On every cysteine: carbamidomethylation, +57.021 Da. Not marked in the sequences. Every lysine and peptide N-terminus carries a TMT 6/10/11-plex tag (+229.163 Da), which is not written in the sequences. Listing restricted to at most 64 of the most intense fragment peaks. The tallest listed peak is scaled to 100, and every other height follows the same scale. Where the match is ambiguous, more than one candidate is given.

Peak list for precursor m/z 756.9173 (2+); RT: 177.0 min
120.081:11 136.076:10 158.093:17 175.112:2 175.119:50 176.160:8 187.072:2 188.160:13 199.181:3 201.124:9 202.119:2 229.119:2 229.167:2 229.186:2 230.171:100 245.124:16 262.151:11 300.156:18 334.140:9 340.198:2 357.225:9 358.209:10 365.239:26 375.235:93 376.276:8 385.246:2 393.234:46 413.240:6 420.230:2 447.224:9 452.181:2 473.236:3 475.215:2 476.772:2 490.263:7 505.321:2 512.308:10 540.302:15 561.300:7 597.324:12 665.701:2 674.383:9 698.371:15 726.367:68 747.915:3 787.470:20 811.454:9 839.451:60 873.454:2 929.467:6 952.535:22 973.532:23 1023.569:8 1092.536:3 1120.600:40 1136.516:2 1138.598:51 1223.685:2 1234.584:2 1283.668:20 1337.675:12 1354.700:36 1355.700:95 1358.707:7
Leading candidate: YFGELLADLSR
Estimated probability: 0.99
Lower-ranked matches: none
Elemental formula: C67[13C]4H110N15[15N]O20
Theoretical neutral mass: 1511.8187 Da
Precursor mass error: +0.9 ppm
Source protein: Protein POF1B (POF1B, Q8WVV4)
Species: Homo sapiens
Neutral mass: 1511.820 Da
Fragment annotation: 120.081 -> Imm-F, 136.076 -> Imm-Y, 158.093 -> y1-NH3, 175.119 -> y1, 187.072 -> internal GE, 201.124 -> internal LS, 229.119 -> internal DL, 230.171 -> tag ion, 245.124 -> y2-NH3, 262.151 -> y2, 300.156 -> internal GEL, 334.140 -> internal FGE, 357.225 -> y3-H2O, 358.209 -> y3-NH3, 365.239 -> a1, 375.235 -> y3, 393.234 -> b1, 413.240 -> internal GELL, 447.224 -> internal FGEL, 473.236 -> y4-NH3, 490.263 -> y4, 512.308 -> a2, 540.302 -> b2, 561.300 -> y5, 597.324 -> b3, 674.383 -> y6, 698.371 -> a4, 726.367 -> b4, 747.915 -> prec-H2O++, 787.470 -> y7, 811.454 -> a5, 839.451 -> b5, 952.535 -> b6, 973.532 -> y9, 1023.569 -> b7, 1120.600 -> y10, 1138.598 -> b8

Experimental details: The specimen is from Homo sapiens. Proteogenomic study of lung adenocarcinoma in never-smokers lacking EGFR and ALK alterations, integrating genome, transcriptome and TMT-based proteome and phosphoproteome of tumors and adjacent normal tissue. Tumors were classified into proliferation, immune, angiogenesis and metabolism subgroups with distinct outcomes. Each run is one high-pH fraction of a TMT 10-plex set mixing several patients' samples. The digesting enzyme was trypsin. Mass spectrometer: Q Exactive. Fragmentation method: HCD.